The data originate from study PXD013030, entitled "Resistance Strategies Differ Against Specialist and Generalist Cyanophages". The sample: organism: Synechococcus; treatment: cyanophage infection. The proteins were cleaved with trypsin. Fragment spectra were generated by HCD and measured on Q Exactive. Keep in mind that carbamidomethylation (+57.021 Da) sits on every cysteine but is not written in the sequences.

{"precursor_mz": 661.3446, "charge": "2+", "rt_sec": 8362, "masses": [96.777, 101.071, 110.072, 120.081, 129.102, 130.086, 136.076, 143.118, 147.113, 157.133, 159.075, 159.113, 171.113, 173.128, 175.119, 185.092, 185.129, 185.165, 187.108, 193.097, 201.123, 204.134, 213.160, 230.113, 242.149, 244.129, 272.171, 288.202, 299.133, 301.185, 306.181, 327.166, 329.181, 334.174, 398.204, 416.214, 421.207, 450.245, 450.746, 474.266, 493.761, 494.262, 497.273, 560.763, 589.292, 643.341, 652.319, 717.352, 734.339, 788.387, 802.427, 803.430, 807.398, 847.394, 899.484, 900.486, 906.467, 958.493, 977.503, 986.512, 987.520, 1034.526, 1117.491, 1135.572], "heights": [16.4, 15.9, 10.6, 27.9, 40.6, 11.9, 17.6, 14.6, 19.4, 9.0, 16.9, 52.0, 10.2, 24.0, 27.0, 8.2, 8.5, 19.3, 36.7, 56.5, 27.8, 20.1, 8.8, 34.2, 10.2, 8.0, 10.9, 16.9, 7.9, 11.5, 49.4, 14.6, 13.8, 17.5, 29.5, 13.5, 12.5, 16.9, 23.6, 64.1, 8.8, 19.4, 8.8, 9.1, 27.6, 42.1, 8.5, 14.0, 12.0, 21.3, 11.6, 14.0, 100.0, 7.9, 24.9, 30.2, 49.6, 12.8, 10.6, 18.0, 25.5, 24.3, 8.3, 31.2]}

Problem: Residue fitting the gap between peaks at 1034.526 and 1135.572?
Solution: Peak-to-peak difference 101.046; matches threonine (T), residue mass 101.048.

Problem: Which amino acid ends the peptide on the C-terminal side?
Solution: The residue is arginine (R).

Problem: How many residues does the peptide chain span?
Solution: The peptide is 13 residues long.

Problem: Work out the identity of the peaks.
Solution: y1 +R 175.12, y2 +L 288.20, y4 +GE 474.27, y5 +D 589.29, y7 +FA 807.40, y8 +V 906.47, y9 +A 977.50, y10 +G 1034.53, y11 +T 1135.57, b2 +SV 187.11, b5 +TGA 416.21, b4-H2O 327.17, b5-H2O 398.20, b6-H2O 497.27, a2 159.11, internal TGA 230.11, internal VTGA 329.18, immonium F 120.08

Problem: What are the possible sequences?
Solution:
  SVTGAVFADGELR, 0.90

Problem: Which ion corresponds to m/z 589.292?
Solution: The peak at m/z 589.292 belongs to y5, i.e. the last 5 residues (DGELR), charge 1+.

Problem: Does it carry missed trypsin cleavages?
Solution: None present.

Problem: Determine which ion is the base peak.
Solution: At m/z 807.398 the ion is y7, which denotes the last 7 residues (FADGELR), charge 1+.

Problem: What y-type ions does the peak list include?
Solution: y1, y2, y4, y5, y7, y8, y9, y10 and y11.